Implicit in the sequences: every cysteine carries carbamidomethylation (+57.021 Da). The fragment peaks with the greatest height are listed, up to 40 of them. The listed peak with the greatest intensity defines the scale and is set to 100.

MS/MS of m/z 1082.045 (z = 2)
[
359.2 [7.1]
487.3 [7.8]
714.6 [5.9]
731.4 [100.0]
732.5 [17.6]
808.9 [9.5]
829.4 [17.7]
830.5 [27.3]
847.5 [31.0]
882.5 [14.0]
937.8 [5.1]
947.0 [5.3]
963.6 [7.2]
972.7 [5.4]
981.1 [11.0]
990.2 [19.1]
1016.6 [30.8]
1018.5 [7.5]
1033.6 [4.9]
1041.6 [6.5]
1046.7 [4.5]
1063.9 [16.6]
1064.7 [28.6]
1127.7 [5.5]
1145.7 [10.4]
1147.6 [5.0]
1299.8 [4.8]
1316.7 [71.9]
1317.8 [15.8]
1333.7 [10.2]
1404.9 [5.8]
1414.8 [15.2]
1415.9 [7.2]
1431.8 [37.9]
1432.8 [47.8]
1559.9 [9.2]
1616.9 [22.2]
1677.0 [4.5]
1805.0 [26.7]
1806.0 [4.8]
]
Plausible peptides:
  ALSQFGKDGNEGEVPFKPSR: high
Molecular formula: C95H147N27O31
Theoretical neutral mass: 2162.0756 Da
Share of listed intensity explained: 86%
Protein's organism: Staphylococcus aureus
Precursor neutral mass: 2162.075 Da
Marked peaks:
[
359.2 [7.1] = y3
487.3 [7.8] = y4
714.6 [5.9] = ?
731.4 [100.0] = y6
732.5 [17.6] = b7
808.9 [9.5] = y15 2+
829.4 [17.7] = b8-H2O
830.5 [27.3] = y7 or b8-NH3
847.5 [31.0] = b8
882.5 [14.0] = y16 2+
937.8 [5.1] = ?
947.0 [5.3] = ?
963.6 [7.2] = ?
972.7 [5.4] = ?
981.1 [11.0] = y18-H2O 2+
990.2 [19.1] = y18 2+
1016.6 [30.8] = y9
1018.5 [7.5] = b10
1033.6 [4.9] = ?
1041.6 [6.5] = ?
1046.7 [4.5] = y19 2+
1063.9 [16.6] = ?
1064.7 [28.6] = ?
1127.7 [5.5] = y10-H2O
1145.7 [10.4] = y10
1147.6 [5.0] = b11
1299.8 [4.8] = y12-NH3
1316.7 [71.9] = y12
1317.8 [15.8] = y12 isotope
1333.7 [10.2] = b13
1404.9 [5.8] = ?
1414.8 [15.2] = b14-H2O or y13-NH3
1415.9 [7.2] = ?
1431.8 [37.9] = y13
1432.8 [47.8] = b14
1559.9 [9.2] = y14
1616.9 [22.2] = y15
1677.0 [4.5] = b16
1805.0 [26.7] = b17
1806.0 [4.8] = b17 isotope
]

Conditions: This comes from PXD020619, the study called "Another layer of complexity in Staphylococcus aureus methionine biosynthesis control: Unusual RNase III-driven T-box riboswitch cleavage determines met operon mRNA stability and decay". Species sampled: Staphylococcus aureus subsp. aureus str. Newman. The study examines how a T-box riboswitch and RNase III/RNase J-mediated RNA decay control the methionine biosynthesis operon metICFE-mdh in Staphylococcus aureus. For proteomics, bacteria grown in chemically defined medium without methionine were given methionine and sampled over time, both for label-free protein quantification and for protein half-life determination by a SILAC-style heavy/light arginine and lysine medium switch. Proteolysis was carried out with trypsin. The technique used to fragment the peptides was CID. Expect fragment mass errors of up to 0.5 m/z.